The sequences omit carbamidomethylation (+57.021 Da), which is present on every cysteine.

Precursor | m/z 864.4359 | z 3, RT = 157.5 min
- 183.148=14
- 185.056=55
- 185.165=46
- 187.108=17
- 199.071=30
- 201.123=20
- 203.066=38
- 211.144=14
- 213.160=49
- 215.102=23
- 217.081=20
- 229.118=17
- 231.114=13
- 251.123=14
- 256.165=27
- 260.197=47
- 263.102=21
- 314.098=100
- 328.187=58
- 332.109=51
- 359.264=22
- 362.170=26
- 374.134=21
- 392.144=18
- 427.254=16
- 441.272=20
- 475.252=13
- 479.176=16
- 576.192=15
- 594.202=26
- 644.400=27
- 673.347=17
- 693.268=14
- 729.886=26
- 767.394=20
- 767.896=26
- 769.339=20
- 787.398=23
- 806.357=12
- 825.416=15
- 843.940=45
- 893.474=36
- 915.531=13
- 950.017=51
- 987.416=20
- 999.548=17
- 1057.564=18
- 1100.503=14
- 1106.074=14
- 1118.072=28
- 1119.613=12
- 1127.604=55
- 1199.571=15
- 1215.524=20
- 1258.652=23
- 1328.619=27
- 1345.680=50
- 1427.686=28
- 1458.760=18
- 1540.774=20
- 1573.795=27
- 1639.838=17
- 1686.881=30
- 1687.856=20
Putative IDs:
1. DSEFDVLVLDISMPDRN[+0.9840]GIDVLK 0.98
PTMs: deamidation on N17 | Formula: C113H183N27O40S | Precursor mass error: +0.9 ppm | Cleavages seen: 16 of 22 | Residues whose order the peaks leave open: D1-S2, P14-D15, R16-N17, G18-D20, L22-K23
Peak annotations:
185.056  b2-H2O
185.165  VL-CO internal
187.108  DV-CO internal
199.071  SE-H2O internal
201.123  IS internal
203.066  b2
213.160  VL internal
215.102  DV internal
217.081  SE internal
229.118  LD internal
260.197  y2
263.102  FD internal
314.098  b3-H2O
328.187  DVL internal
332.109  b3
359.264  y3
362.170  FDV internal
374.134  EFD-H2O internal
392.144  EFD internal
427.254  DVLV internal
441.272  LVLD internal
475.252  FDVL internal
479.176  b4
576.192  b5-H2O
594.202  b5
644.400  y6
673.347  y12 2+
693.268  b6
729.886  y13 2+
787.398  y14 2+
806.357  b7
843.940  y15 2+
893.474  y16 2+
915.531  y8
950.017  y17 2+
999.548  y18 2+
1127.604  y10
1258.652  y11
1345.680  y12
1458.760  y13
1573.795  y14
1686.881  y15

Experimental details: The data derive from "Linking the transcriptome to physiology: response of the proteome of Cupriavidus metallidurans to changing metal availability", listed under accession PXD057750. Derived from Cupriavidus metallidurans CH34. Recorded for this sample: medium: Tris-buffered mineral salt medium with sodium gluconate. Proteolysis: trypsin. The peptide ions were fragmented by HCD; the mass spectrometer was Orbitrap Exploris 480.